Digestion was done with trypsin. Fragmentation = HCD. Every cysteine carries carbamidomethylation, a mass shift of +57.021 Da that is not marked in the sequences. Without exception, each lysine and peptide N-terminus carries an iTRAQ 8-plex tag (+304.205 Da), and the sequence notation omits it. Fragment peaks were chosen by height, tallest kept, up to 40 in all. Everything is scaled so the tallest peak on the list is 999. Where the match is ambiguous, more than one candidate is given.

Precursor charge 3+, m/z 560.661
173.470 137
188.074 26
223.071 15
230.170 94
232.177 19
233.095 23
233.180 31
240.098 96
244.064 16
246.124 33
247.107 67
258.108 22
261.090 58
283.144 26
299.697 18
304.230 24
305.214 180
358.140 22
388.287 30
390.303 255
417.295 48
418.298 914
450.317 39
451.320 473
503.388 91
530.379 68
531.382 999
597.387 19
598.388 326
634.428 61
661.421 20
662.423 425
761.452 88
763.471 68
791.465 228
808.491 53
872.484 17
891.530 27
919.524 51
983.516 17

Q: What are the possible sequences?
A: LLMEQYFK
Assignment confidence: 0.99
Runners-up: none

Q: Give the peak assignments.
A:
- b2+, 531.382
- b1+, 418.298
- y1+, 451.320
- b3+, 662.423
- y2+, 598.388
- a1+, 390.303
- b4+, 791.465
- intact tag, 305.214
- int(EQ-H2O), 240.098
- a2+, 503.388
- y3+, 761.452
- a4+, 763.471
- a3+, 634.428
- int(ME), 261.090
- b5+, 919.524
- a5+, 891.530
- int(ME-CO), 233.095
- int(EQ), 258.108
- y2++, 299.697
- y4-NH3+, 872.484

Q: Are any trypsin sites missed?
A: None.